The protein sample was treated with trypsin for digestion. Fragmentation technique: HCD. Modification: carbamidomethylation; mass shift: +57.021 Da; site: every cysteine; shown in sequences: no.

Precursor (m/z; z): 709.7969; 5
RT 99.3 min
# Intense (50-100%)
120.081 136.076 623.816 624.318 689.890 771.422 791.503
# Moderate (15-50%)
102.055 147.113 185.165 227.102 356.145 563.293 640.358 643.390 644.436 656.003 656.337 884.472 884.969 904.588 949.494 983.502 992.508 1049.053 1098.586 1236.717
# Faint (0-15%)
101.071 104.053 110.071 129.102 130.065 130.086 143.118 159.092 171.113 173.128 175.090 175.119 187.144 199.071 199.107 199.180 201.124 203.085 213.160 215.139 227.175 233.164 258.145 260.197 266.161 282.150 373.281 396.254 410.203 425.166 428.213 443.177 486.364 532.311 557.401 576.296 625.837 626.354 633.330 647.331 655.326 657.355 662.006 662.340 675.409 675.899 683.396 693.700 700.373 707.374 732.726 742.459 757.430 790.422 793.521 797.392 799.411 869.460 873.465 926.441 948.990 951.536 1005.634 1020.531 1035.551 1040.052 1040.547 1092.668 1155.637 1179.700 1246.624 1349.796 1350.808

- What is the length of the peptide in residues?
  31 residues in total.

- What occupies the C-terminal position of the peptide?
  Lysine, symbol K.

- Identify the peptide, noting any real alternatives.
  KHHYLRPSLFVYPEESLVIGSSTLFSALLIK (prob. 0.99)

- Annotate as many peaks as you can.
  102.055 (Imm-E), 110.071 (Imm-H), 120.081 (Imm-F), 129.102 (y1-H2O), 130.086 (y1-NH3), 136.076 (Imm-Y), 143.118 (int. IG-CO), 147.113 (y1), 171.113 (int. IG), 173.128 (int. SL-CO), 185.165 (int. LV-CO), 187.144 (y3(2+)), 199.107 (int. PE-CO), 199.180 (int. LL-CO), 201.124 (int. SL), 213.160 (int. LV), 215.139 (int. TL), 227.102 (int. PE), 227.175 (int. LL), 258.145 (int. IGS), 260.197 (y2), 266.161 (b2), 356.145 (int. PEE), 373.281 (y3), 396.254 (y7(2+)), 443.177 (int. PEES), 486.364 (y4), 557.401 (y5), 640.358 (b10(2+)), 644.436 (y6), 655.326 (int. PEESLV), 662.006 (b16(3+)), 662.340 (b5-NH3), 675.409 (y13(2+)), 689.890 (b11(2+)), 707.374 (int. PSLFVY), 732.726 (b18(3+)), 771.422 (b12(2+)), 791.503 (y7), 884.472 (b14(2+)), 884.969 (b14(2+) iso1), 904.588 (y8), 948.990 (b15(2+)), 949.494 (b15(2+) iso1), 983.502 (b16-H2O(2+)), 992.508 (b16(2+)), 1005.634 (y9), 1020.531 (b27(3+)), 1040.052 (b17-H2O(2+)), 1040.547 (b17-NH3(2+)), 1049.053 (b17(2+)), 1092.668 (y10), 1098.586 (b18(2+)), 1179.700 (y11), 1236.717 (y12), 1349.796 (y13), 1350.808 (y13 iso1)

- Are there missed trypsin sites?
  No cut occurred after K1, so the count is 1.

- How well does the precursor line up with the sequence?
  The calculated m/z is 709.7971, so the error is -0.4 ppm.

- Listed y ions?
  y1, y2, y3, y4, y5, y6, y7, y8, y9, y10, y11, y12 and y13.

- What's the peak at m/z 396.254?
  That peak, m/z 396.254, is y7(2+): the last 7 residues (FSALLIK), charge 2+.